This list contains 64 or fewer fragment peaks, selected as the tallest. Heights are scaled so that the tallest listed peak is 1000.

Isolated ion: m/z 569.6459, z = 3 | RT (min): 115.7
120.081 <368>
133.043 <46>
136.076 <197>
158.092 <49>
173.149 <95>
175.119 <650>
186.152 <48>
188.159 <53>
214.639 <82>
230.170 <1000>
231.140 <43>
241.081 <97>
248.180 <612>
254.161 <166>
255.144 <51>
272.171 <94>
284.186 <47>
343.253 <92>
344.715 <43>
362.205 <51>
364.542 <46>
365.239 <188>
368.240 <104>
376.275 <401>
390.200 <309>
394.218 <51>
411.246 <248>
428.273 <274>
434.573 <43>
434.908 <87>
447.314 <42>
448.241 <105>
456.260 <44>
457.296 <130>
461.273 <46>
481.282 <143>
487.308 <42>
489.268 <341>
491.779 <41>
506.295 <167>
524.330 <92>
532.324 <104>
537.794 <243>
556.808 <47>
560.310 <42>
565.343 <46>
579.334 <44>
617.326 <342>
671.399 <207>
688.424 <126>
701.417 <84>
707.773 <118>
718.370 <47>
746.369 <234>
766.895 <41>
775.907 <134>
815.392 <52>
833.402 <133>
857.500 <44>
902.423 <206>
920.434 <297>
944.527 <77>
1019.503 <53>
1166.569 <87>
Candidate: (tmt)-C(cam)VQESSVFIPRR
Probability: 99%
Close rivals: -
Calculated mass: 1705.9137 Da
Precursor mass error: +1.3 ppm
Bonds covered: 10 of 11
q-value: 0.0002
Protein's organism: Homo sapiens
Neutral mass: 1705.916 Da
Order not shown by the fragments: P10-R11
Fragment assignments:
120.081 <368> = immonium F
133.043 <46> = immonium C(cam)
136.076 <197> = ?
158.092 <49> = y1-NH3
173.149 <95> = ?
175.119 <650> = y1
186.152 <48> = ?
188.159 <53> = ?
214.639 <82> = y3++
230.170 <1000> = whole tag
231.140 <43> = ?
241.081 <97> = ?
248.180 <612> = ?
254.161 <166> = internal-PR
255.144 <51> = ?
272.171 <94> = ?
284.186 <47> = ?
343.253 <92> = ?
344.715 <43> = y5++
362.205 <51> = a1
364.542 <46> = ?
365.239 <188> = ?
368.240 <104> = ?
376.275 <401> = ?
390.200 <309> = b1
394.218 <51> = ?
411.246 <248> = y3-NH3
428.273 <274> = y3
434.573 <43> = ?
434.908 <87> = ?
447.314 <42> = ?
448.241 <105> = ?
456.260 <44> = ?
457.296 <130> = ?
461.273 <46> = a2
481.282 <143> = y8++
487.308 <42> = ?
489.268 <341> = b2
491.779 <41> = ?
506.295 <167> = ?
524.330 <92> = y4-NH3
532.324 <104> = ?
537.794 <243> = ?
556.808 <47> = ?
560.310 <42> = ?
565.343 <46> = ?
579.334 <44> = ?
617.326 <342> = b3
671.399 <207> = y5-NH3
688.424 <126> = y5
701.417 <84> = ?
707.773 <118> = ?
718.370 <47> = a4
746.369 <234> = b4
766.895 <41> = ?
775.907 <134> = ?
815.392 <52> = b5-H2O
833.402 <133> = b5
857.500 <44> = y7-NH3
902.423 <206> = b6-H2O
920.434 <297> = b6
944.527 <77> = y8-NH3
1019.503 <53> = b7
1166.569 <87> = b8

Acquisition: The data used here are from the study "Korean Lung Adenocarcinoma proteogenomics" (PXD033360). In terms of species, the sample is from Homo sapiens. Sample details: material: lung tissue; clinical group: never-smoker lung adenocarcinoma without EGFR or ALK alteration; extract: tryptic peptides, high-pH reversed-phase fraction, global proteome; fraction: 19. Protein digestion was performed with trypsin. The mass spectrometer used was Q Exactive, with HCD as the fragmentation method.